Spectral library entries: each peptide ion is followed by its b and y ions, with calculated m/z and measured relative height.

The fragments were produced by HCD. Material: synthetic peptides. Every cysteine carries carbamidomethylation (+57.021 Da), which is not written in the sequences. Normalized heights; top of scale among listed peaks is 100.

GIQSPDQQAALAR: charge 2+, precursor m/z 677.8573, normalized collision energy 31
m/z 171.113 (I=22) (b2)
m/z 175.119 (I=13) (y1)
m/z 246.156 (I=12) (y2)
m/z 299.171 (I=32) (b3)
m/z 359.240 (I=9) (y3)
m/z 386.203 (I=15) (b4)
m/z 430.277 (I=13) (y4)
m/z 485.259 (I=43) (y9^2)
m/z 501.314 (I=18) (y5)
m/z 528.775 (I=12) (y10^2)
m/z 592.805 (I=3) (y11^2)
m/z 629.373 (I=12) (y6)
m/z 649.347 (I=2) (y12^2)
m/z 757.432 (I=15) (y7)
m/z 854.400 (I=3) (b8)
m/z 872.458 (I=11) (y8)
m/z 969.511 (I=100) (y9)
m/z 1056.543 (I=59) (y10)
m/z 1184.602 (I=9) (y11)

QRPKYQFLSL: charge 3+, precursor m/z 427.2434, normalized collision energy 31
m/z 132.102 (I=100) (y1)
m/z 219.134 (I=48) (y2)
m/z 285.167 (I=42) (b2)
m/z 337.193 (I=6) (b5^2)
m/z 382.220 (I=10) (b3)
m/z 401.222 (I=9) (b6^2)
m/z 474.756 (I=13) (b7^2)
m/z 510.315 (I=15) (b4)
m/z 531.298 (I=4) (b8^2)
m/z 574.814 (I=4) (b9^2)
m/z 673.378 (I=11) (b5)
m/z 801.437 (I=19) (b6)
m/z 948.505 (I=6) (b7)

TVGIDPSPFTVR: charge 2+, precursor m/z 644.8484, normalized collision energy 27
m/z 175.119 (I=3) (y1)
m/z 201.123 (I=36) (b2)
m/z 258.145 (I=32) (b3)
m/z 274.187 (I=1) (y2)
m/z 353.698 (I=1) (y6^2)
m/z 371.229 (I=7) (b4)
m/z 375.235 (I=1) (y3)
m/z 402.224 (I=13) (y7^2)
m/z 459.738 (I=9) (y8^2)
m/z 486.256 (I=11) (b5)
m/z 522.303 (I=1) (y4)
m/z 544.790 (I=6) (y10^2)
m/z 594.325 (I=1) (y11^2)
m/z 619.356 (I=9) (y5)
m/z 670.341 (I=1) (b7)
m/z 706.388 (I=4) (y6)
m/z 803.441 (I=100) (y7)
m/z 914.462 (I=1) (b9)
m/z 918.468 (I=44) (y8)
m/z 1031.552 (I=5) (y9)
m/z 1088.573 (I=49) (y10)
m/z 1114.578 (I=1) (b11)

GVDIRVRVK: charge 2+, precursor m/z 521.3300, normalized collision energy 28
m/z 147.113 (I=9) (y1)
m/z 157.097 (I=3) (b2)
m/z 246.181 (I=2) (y2)
m/z 385.772 (I=100) (y6^2)
m/z 398.743 (I=7) (b7^2)
m/z 443.285 (I=3) (y7^2)
m/z 448.277 (I=3) (b8^2)
m/z 501.351 (I=2) (y4)

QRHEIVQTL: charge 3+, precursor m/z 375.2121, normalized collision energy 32
m/z 132.102 (I=39) (y1)
m/z 211.617 (I=6) (b3^2)
m/z 233.150 (I=10) (y2)
m/z 276.138 (I=59) (b4^2)
m/z 285.167 (I=10) (b2)
m/z 332.680 (I=88) (b5^2)
m/z 382.214 (I=18) (b6^2)
m/z 422.226 (I=24) (b3)
m/z 446.243 (I=5) (b7^2)
m/z 551.268 (I=100) (b4)
m/z 664.353 (I=57) (b5)
m/z 763.421 (I=36) (b6)

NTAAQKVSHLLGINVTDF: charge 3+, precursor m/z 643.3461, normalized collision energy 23
m/z 166.086 (I=70) (y1)
m/z 216.098 (I=11) (b2)
m/z 281.113 (I=87) (y2)
m/z 287.135 (I=4) (b3)
m/z 358.172 (I=4) (b4)
m/z 382.161 (I=23) (y3)
m/z 469.246 (I=1) (b9^2)
m/z 481.229 (I=3) (y4)
m/z 486.231 (I=2) (b5)
m/z 525.788 (I=2) (b10^2)
m/z 582.330 (I=13) (b11^2)
m/z 595.272 (I=3) (y5)
m/z 610.841 (I=7) (b12^2)
m/z 614.326 (I=1) (b6)
m/z 667.383 (I=29) (b13^2)
m/z 713.394 (I=2) (b7)
m/z 724.404 (I=93) (b14^2)
m/z 773.939 (I=76) (b15^2)
m/z 785.933 (I=1) (y14^2)
m/z 800.426 (I=1) (b8)
m/z 821.452 (I=3) (y15^2)
m/z 824.462 (I=67) (b16^2)
m/z 856.970 (I=5) (y16^2)
m/z 881.976 (I=100) (b17^2)
m/z 937.485 (I=1) (b9)
m/z 1050.569 (I=2) (b10)
m/z 1163.653 (I=4) (b11)
m/z 1220.675 (I=1) (b12)
m/z 1333.759 (I=3) (b13)

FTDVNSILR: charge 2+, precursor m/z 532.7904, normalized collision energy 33
m/z 175.119 (I=10) (y1)
m/z 249.123 (I=14) (b2)
m/z 288.203 (I=5) (y2)
m/z 364.150 (I=15) (b3)
m/z 401.287 (I=4) (y3)
m/z 463.219 (I=1) (b4)
m/z 488.319 (I=15) (y4)
m/z 602.362 (I=51) (y5)
m/z 701.430 (I=36) (y6)
m/z 816.457 (I=100) (y7)
m/z 917.505 (I=39) (y8)

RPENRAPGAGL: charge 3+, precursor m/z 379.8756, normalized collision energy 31
m/z 132.102 (I=100) (y1)
m/z 189.123 (I=48) (y2)
m/z 254.161 (I=10) (b2)
m/z 327.178 (I=32) (b5^2)
m/z 362.696 (I=21) (b6^2)
m/z 383.204 (I=11) (b3)
m/z 439.733 (I=94) (b8^2)
m/z 475.252 (I=29) (b9^2)
m/z 497.247 (I=6) (b4)
m/z 503.762 (I=77) (b10^2)
m/z 878.459 (I=7) (b8)

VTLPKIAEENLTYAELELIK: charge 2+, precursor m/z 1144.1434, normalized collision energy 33
m/z 147.113 (I=14) (y1)
m/z 201.123 (I=12) (b2)
m/z 260.197 (I=20) (y2)
m/z 314.207 (I=1) (b3)
m/z 373.281 (I=17) (y3)
m/z 502.324 (I=20) (y4)
m/z 548.306 (I=4) (b10^2)
m/z 604.848 (I=2) (b11^2)
m/z 615.408 (I=18) (y5)
m/z 652.439 (I=31) (b6)
m/z 655.372 (I=7) (b12^2)
m/z 723.476 (I=12) (b7)
m/z 736.903 (I=10) (b13^2)
m/z 744.450 (I=12) (y6)
m/z 772.422 (I=8) (b14^2)
m/z 815.487 (I=16) (y7)
m/z 836.943 (I=8) (b15^2)
m/z 852.519 (I=6) (b8)
m/z 893.485 (I=2) (b16^2)
m/z 939.017 (I=8) (y16^2)
m/z 958.007 (I=4) (b17^2)
m/z 978.551 (I=25) (y8)
m/z 981.562 (I=5) (b9)
m/z 987.543 (I=100) (y17^2)
m/z 1044.085 (I=13) (y18^2)
m/z 1079.598 (I=23) (y9)
m/z 1094.609 (I=2) (y19^2)
m/z 1095.604 (I=5) (b10)
m/z 1192.682 (I=9) (y10)
m/z 1208.688 (I=9) (b11)
m/z 1306.725 (I=13) (y11)
m/z 1309.736 (I=7) (b12)
m/z 1435.768 (I=13) (y12)
m/z 1472.800 (I=7) (b13)
m/z 1543.837 (I=2) (b14)
m/z 1564.810 (I=15) (y13)
m/z 1635.848 (I=26) (y14)
m/z 1672.879 (I=2) (b15)
m/z 1748.932 (I=8) (y15)

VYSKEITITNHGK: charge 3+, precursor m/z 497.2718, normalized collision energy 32
m/z 147.113 (I=3) (y1)
m/z 204.134 (I=15) (y2)
m/z 263.139 (I=16) (b2)
m/z 278.646 (I=7) (y5^2)
m/z 335.188 (I=9) (y6^2)
m/z 341.193 (I=29) (y3)
m/z 385.711 (I=5) (y7^2)
m/z 455.236 (I=21) (y4)
m/z 478.266 (I=1) (b4)
m/z 506.775 (I=2) (y9^2)
m/z 556.284 (I=100) (y5)
m/z 570.822 (I=32) (y10^2)
m/z 607.309 (I=13) (b5)
m/z 614.338 (I=67) (y11^2)
m/z 669.368 (I=52) (y6)
m/z 695.870 (I=64) (y12^2)
m/z 720.393 (I=12) (b6)
m/z 770.416 (I=66) (y7)
m/z 821.440 (I=18) (b7)
m/z 883.500 (I=41) (y8)
m/z 1012.542 (I=47) (y9)
m/z 1140.637 (I=5) (y10)

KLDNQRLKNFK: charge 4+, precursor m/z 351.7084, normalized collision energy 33
m/z 147.113 (I=100) (y1)
m/z 242.186 (I=8) (b2)
m/z 294.181 (I=83) (y2)
m/z 325.205 (I=3) (y5^2)
m/z 357.213 (I=11) (b3)
m/z 378.212 (I=13) (b6^2)
m/z 403.256 (I=5) (y6^2)
m/z 408.224 (I=39) (y3)
m/z 434.754 (I=4) (b7^2)
m/z 467.285 (I=11) (y7^2)
m/z 471.256 (I=3) (b4)
m/z 524.307 (I=32) (y8^2)
m/z 536.319 (I=8) (y4)
m/z 581.820 (I=64) (y9^2)
m/z 599.315 (I=13) (b5)
m/z 649.403 (I=4) (y5)
m/z 755.416 (I=30) (b6)
m/z 805.504 (I=3) (y6)
m/z 868.500 (I=9) (b7)

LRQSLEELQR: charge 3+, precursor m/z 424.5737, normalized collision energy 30
m/z 175.119 (I=34) (y1)
m/z 199.629 (I=2) (b3^2)
m/z 208.634 (I=5) (y3^2)
m/z 243.145 (I=11) (b4^2)
m/z 270.192 (I=11) (b2)
m/z 299.687 (I=2) (b5^2)
m/z 303.178 (I=41) (y2)
m/z 364.208 (I=2) (b6^2)
m/z 398.251 (I=14) (b3)
m/z 416.262 (I=61) (y3)
m/z 485.283 (I=100) (b4)
m/z 545.304 (I=93) (y4)
m/z 579.815 (I=3) (y9^2)
m/z 598.367 (I=50) (b5)
m/z 674.347 (I=83) (y5)
m/z 727.410 (I=25) (b6)
m/z 787.431 (I=3) (y6)
m/z 856.452 (I=13) (b7)

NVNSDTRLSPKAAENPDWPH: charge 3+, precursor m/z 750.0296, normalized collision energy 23
m/z 156.077 (I=28) (y1)
m/z 214.119 (I=27) (b2)
m/z 253.130 (I=100) (y2)
m/z 328.162 (I=5) (b3)
m/z 415.194 (I=3) (b4)
m/z 439.209 (I=27) (y3)
m/z 450.730 (I=1) (b8^2)
m/z 494.246 (I=2) (b9^2)
m/z 518.728 (I=1) (y9^2)
m/z 530.221 (I=5) (b5)
m/z 606.820 (I=5) (b11^2)
m/z 631.302 (I=15) (y11^2)
m/z 642.339 (I=15) (b12^2)
m/z 651.289 (I=23) (y5)
m/z 674.818 (I=2) (y12^2)
m/z 677.857 (I=10) (b13^2)
m/z 731.360 (I=2) (y13^2)
m/z 742.379 (I=20) (b14^2)
m/z 765.331 (I=14) (y6)
m/z 787.369 (I=3) (b7)
m/z 799.400 (I=22) (b15^2)
m/z 859.934 (I=10) (y15^2)
m/z 894.374 (I=6) (y7)
m/z 900.453 (I=5) (b8)
m/z 905.440 (I=70) (b17^2)
m/z 917.448 (I=2) (y16^2)
m/z 960.964 (I=9) (y17^2)
m/z 965.411 (I=10) (y8)
m/z 987.485 (I=26) (b9)
m/z 998.480 (I=62) (b18^2)
m/z 1017.985 (I=51) (y18^2)
m/z 1036.448 (I=10) (y9)
m/z 1047.006 (I=4) (b19^2)
m/z 1212.633 (I=3) (b11)
m/z 1261.596 (I=2) (y11)